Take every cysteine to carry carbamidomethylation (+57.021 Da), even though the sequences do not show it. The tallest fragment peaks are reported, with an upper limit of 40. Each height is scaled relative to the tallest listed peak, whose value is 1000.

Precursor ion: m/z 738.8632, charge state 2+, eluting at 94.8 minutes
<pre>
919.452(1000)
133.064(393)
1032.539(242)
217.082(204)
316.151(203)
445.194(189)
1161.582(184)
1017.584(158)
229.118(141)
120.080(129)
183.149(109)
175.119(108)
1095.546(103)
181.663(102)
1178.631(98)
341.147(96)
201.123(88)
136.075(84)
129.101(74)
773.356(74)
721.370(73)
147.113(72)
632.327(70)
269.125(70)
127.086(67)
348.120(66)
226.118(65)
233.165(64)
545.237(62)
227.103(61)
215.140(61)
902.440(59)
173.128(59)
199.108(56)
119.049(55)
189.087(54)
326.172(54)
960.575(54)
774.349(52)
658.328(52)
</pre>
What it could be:
#1 TDVELPW[Trp->Kynurenin]EQLDK	85%
Modified residues: oxidation to kynurenine on W7
Explained intensity: 52%
Taxon: Mycobacterium tuberculosis
Measured neutral mass: 1475.712 Da
Matched peaks: y1-H2O at 129.10 | y1 at 147.11 | a2 at 189.09 | internal VE-CO at 201.12 | b2 at 217.08 | internal VE at 229.12 | b3 at 316.15 | b4 at 445.19 | internal PW[Trp->Kynurenin]EQ at 545.24 | y5 at 632.33 | y7 at 919.45 | y8 at 1032.54 | y9 at 1161.58

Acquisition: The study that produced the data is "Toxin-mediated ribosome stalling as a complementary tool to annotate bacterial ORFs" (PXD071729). This one is from Mycobacterium tuberculosis H37Rv. The peptides come from proteins digested with trypsin. The experiment used Orbitrap Eclipse as its mass spectrometer.